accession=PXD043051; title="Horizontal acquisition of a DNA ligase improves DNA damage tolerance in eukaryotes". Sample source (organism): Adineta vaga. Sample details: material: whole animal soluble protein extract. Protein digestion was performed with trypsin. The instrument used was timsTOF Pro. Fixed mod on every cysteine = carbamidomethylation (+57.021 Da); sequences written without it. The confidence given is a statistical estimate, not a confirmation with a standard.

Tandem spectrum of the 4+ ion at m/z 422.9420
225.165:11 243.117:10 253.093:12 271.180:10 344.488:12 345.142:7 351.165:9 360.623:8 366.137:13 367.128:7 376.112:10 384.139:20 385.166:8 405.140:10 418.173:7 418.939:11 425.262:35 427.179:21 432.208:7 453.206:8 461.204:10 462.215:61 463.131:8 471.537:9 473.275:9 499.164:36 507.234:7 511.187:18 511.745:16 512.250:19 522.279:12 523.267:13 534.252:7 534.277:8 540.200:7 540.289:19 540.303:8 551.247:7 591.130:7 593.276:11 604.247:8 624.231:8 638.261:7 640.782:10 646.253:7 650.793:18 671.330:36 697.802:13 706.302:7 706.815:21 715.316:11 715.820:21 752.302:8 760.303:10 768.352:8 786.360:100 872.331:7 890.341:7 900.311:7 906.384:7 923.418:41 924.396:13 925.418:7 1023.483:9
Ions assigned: 425.262 is y3 +HIR, 540.289 is y4 +D, 671.330 is y5 +M, 786.360 is y6 +D, 923.418 is y7 +H, 462.215 is y7++, 511.745 is y8++ +V, 593.276 is y9++ +Y, 650.793 is y10++ +D, 715.316 is y11++ +E, 271.180 is y2-NH3, 522.279 is y4-H2O, 523.267 is y4-NH3, 768.352 is y6-H2O, 385.166 is y6-NH3++, 906.384 is y7-NH3, 453.206 is y7-H2O++, 706.302 is y11-H2O++, 243.117 is b2-NH3, 253.093 is internal-HD, 499.164 is internal-HDMD, 512.250 is y8++ iso1
First choice: KMEDYVHDMDHIR [0.99]
Modified residues: none; Mass error: -3.4 ppm; Bonds covered: 9 of 12; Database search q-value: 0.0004; Source protein: EF-hand domain-containing protein (EDS130_LOCUS27507, A0A816BU54); Position in protein: 38-50